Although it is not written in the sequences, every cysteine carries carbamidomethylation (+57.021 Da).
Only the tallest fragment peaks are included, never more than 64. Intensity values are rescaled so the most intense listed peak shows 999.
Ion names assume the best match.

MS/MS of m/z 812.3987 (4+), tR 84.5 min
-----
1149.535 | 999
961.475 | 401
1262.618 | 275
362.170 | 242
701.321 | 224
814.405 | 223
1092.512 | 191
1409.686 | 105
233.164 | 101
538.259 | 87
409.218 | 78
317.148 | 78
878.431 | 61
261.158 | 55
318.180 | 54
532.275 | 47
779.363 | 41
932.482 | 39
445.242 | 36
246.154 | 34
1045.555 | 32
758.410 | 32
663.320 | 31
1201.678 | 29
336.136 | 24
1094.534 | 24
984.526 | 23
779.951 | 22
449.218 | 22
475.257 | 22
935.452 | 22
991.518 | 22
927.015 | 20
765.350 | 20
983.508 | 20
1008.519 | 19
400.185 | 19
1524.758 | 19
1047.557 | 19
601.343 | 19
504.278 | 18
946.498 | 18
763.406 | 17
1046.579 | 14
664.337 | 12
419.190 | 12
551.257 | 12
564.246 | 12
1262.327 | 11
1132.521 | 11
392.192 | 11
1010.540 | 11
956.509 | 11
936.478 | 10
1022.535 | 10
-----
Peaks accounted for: 246.154: y2 +AR, 409.218: y3 +Y, 538.259: y4 +E, 701.321: y5 +Y, 814.405: y6 +L, 961.475: y7 +F, 1092.512: y8 +M, 1149.535: y9 +G, 1262.618: y10 +L, 1409.686: y11 +F, 392.192: y3-NH3, 233.164: internal FL-CO, 261.158: internal FL, 318.180: internal FLG, 336.136: internal GMF, 362.170: internal DVF, 449.218: internal FLGM
Candidate peptides:
1. VESKDVCKNYAEAKDVFLGMFLYEYAR isolated at M+1, 90%
Formula: C147H221N35O44S2
Protein: Albumin (ALB, P02768)
Residues whose order the peaks leave open: V1-V16, A26-R27

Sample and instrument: Organism of origin: Homo sapiens. Sample conditions: material: urine; method: MStern blot, Q Exactive, 75 min gradient, DDA. Acquired with HCD fragmentation.